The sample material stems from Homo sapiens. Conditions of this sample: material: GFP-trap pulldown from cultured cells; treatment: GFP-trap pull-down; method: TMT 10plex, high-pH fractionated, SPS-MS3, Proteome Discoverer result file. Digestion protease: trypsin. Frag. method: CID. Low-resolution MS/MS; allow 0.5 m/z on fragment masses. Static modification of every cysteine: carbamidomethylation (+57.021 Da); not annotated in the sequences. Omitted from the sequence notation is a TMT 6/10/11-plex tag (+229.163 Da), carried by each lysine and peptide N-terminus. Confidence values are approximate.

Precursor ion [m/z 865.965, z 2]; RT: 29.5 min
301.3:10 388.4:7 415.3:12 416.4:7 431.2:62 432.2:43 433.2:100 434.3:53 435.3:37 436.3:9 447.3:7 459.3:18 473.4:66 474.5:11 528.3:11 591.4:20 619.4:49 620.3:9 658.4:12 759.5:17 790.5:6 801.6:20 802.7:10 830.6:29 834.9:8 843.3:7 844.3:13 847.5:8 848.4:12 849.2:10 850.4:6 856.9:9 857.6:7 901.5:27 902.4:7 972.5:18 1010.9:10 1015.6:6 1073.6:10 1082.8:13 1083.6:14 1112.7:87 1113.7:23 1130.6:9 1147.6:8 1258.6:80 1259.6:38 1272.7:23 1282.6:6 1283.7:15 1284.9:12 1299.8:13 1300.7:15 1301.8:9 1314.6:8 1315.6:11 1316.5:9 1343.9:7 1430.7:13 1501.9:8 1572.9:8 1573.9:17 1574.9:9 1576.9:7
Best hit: ASACPGQATGQPK, confident
Modified residues: only the fixed ones; Chemical formula: C67[13C]8H125N19[15N]2O23S; Monoisotopic mass: 1729.9187 Da; Intensity explained: 54%; Bonds covered: 10 of 12; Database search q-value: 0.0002; Observed mass: 1729.915 Da
Peak annotations: y2 473.4, y4 658.4, y5 759.5, y6 830.6, y8 1015.6, y9 1112.7, y10 1272.7, y11 1343.9, y12 1430.7, b1 301.3, b2 388.4, b3 459.3, b4 619.4, b7 901.5, b8 972.5, b9 1073.6, b10 1130.6, b11 1258.6, a3 431.2, a4 591.4, precursor-H2O²⁺ 856.9, y2 isotope 474.5, b4 isotope 620.3, b7 isotope 902.4, y9 isotope 1113.7, b11 isotope 1259.6